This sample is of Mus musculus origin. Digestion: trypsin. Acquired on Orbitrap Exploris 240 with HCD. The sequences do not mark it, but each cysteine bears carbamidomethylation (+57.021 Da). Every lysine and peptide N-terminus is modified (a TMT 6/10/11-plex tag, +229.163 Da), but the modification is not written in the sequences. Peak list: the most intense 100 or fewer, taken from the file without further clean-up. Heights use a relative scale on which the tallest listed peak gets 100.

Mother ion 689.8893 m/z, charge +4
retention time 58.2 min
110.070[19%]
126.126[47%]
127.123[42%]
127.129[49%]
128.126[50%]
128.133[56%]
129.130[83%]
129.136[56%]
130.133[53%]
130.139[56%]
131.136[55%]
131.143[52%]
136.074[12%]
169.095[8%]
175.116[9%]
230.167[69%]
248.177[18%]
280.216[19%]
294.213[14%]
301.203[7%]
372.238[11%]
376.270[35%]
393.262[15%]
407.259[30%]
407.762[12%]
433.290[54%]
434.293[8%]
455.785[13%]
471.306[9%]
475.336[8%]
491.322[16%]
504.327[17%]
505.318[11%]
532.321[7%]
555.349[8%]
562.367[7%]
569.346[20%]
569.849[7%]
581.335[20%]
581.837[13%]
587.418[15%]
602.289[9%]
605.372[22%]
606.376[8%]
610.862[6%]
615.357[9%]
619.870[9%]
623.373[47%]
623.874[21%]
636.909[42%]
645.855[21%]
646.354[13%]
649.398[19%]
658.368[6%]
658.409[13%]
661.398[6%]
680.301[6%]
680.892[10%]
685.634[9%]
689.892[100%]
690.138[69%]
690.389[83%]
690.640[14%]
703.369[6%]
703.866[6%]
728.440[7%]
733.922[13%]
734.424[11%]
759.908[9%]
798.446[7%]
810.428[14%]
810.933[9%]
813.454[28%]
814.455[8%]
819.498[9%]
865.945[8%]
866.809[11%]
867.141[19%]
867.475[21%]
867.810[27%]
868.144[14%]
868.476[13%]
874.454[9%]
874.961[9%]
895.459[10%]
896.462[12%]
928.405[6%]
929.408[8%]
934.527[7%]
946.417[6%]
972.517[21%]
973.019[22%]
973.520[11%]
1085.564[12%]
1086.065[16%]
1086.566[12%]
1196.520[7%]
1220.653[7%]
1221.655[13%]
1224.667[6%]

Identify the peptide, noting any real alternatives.
KPEPVQTLDEARDGISSVK
Match confidence: secure

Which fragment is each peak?
ion	m/z
precursor++++	689.892
precursor++++ 13C2	690.389
reporter	129.130
precursor++++ 13C	690.138
tag ion	230.167
reporter	128.133
reporter	129.136
reporter	130.139
reporter	131.136
reporter	130.133
reporter	131.143
reporter	128.126
reporter	127.129
reporter	126.126
reporter	127.123
y(1)	376.270
b(3)++	407.259
y(16)++ 13C	973.019
y(16)++	972.517
y(10)++	645.855
b(6)++	569.346
y(9)++	581.335
y(4)	649.398
y(18)++ 13C	1086.065
b(1)	587.418
b(1)++	294.213
y(13)++	810.428
precursor++++ 13C3	690.640
y(10)++ 13C	646.354
b(9)++	733.922
y(9)++ 13C	581.837
b(4)++	455.785
y(18)++	1085.564
b(3)++ 13C	407.762
y(18)++ 13C2	1086.566
b(5)++	505.318
y(16)++ 13C2	973.520
b(9)++ 13C	734.424
y(12)++	759.908
b(7)++	619.870
y(6)	819.498
y(14)++	874.454
precursor-NH3++++	685.634
y(13)++ 13C	810.933
y(14)++ 13C	874.961
y(2)	475.336
y(14)-NH3++	865.945
y(7)	934.527
b(10)++	798.446
b(6)++ 13C	569.849
y(3)	562.367
y(11)++	703.369
y(11)++ 13C	703.866
b(7)-H2O++	610.862

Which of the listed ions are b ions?
b1, b3, b4, b5, b6, b7, b9 and b10.